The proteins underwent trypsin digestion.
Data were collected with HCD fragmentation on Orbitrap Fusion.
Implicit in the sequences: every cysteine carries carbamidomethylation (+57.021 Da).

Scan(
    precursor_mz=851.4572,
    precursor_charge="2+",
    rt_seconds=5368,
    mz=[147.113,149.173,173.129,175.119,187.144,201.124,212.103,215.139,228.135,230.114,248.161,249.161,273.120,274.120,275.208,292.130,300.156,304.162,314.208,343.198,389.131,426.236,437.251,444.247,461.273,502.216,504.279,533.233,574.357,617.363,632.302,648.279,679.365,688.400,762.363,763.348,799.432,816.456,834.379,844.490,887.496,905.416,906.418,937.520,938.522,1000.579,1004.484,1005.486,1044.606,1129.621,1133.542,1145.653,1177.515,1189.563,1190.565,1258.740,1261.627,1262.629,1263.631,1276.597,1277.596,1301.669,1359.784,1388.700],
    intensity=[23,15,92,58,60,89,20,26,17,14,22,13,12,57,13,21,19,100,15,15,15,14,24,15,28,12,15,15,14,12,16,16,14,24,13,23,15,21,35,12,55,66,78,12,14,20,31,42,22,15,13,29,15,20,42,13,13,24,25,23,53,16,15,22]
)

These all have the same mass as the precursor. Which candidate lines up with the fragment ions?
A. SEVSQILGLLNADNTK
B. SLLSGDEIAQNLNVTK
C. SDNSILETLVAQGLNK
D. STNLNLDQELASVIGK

SLLSGDEIAQNLNVTK (B). Matched b and y ion counts: 2 for A, 14 for B, 1 for C and 2 for D.

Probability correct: 99%
Marked peaks:
147.113  y1
173.129  a2
201.124  b2
248.161  y2
314.208  b3
389.131  internal SGDE
444.247  y8 2+
461.273  y4
574.357  y5
688.400  y6
799.432  y7-NH3
816.456  y7
887.496  y8
1000.579  y9
1129.621  y10
1301.669  y12
1388.700  y13
Likely also present: GSFMSGQVAAMVNDER (2+), giving y1 175.119, b3 292.130, y2 304.162, y4 533.233, y5 632.302, y7 834.379, y8 905.416, y9 1004.484, y11 1189.563, y12 1276.597